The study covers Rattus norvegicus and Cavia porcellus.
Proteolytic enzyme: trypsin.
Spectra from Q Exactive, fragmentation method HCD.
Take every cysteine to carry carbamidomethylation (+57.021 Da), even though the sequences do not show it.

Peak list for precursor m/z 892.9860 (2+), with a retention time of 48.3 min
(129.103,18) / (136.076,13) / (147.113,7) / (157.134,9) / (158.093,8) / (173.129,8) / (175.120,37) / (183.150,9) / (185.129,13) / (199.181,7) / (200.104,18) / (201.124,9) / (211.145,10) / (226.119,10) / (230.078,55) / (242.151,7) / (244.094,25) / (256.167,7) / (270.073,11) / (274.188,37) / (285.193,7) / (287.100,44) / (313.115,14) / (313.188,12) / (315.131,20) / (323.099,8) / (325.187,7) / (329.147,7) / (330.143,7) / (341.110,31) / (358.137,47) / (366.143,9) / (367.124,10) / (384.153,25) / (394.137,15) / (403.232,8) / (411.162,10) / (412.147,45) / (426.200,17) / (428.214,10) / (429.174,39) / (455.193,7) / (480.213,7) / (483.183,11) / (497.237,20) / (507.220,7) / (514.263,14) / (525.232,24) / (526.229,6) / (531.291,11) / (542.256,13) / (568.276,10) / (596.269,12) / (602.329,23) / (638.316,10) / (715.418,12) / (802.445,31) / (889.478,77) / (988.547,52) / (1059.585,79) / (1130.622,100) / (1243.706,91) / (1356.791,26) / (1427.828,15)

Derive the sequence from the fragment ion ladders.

Converting the precursor at m/z 892.9860 (2+) to neutral mass gives 1783.957 Da.

The y series is read from the C-terminus and starts from water plus a proton (19.018):
y1 175.120: +156.102 = R
y2 274.188: +99.068 = V
y3 403.232: +129.044 = E
y4 531.291: +128.059 = Q
y5 602.329: +71.038 = A
y6 715.418: +113.089 = L/I
y7 802.445: +87.027 = S
y8 889.478: +87.033 = S
y9 988.547: +99.069 = V
y10 1059.585: +71.038 = A
y11 1130.622: +71.037 = A
y12 1243.706: +113.084 = L/I
y13 1356.791: +113.085 = L/I
y14 1427.828: +71.037 = A
Gap between the last y ion and the whole peptide (MH+): 357.14 = a stretch that the mass alone does not identify

We read the b series from the N-terminus, starting from a proton (1.007):
b2 230.078: +229.071 = a gap that could be D + N
b3 287.100: +57.022 = G
b4 358.137: +71.037 = A
b5 429.174: +71.037 = A
b6 542.256: +113.082 = L/I

Together the steps give [229.071 Da]GAALLAAVSSLAQEVR, with each open stretch written as its mass. Any L could be I.

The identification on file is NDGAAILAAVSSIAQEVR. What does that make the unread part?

229.071: ND, 229.070 by calculation
Calculated mass 1783.943 Da; observed 1783.957 Da.

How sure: 99%
What each peak is:
157.134 internal-AI-CO
158.093 y1-NH3
173.129 internal-SI-CO
175.120 y1
185.129 internal-AI
200.104 internal-AQ
201.124 internal-SI
230.078 b2
242.151 internal-AAV
244.094 internal-DGA
256.167 internal-AAI
270.073 b3-NH3
274.188 y2
287.100 b3
313.188 internal-IAQ
315.131 internal-DGAA
329.147 internal-AQE
330.143 a4
341.110 b4-NH3
358.137 b4
403.232 y3
411.162 b5-H2O
412.147 b5-NH3
428.214 internal-AQEV
429.174 b5
514.263 y4-NH3
525.232 b6-NH3
531.291 y4
542.256 b6
602.329 y5
638.316 b7-NH3
715.418 y6
802.445 y7
889.478 y8
988.547 y9
1059.585 y10
1130.622 y11
1243.706 y12
1356.791 y13
1427.828 y14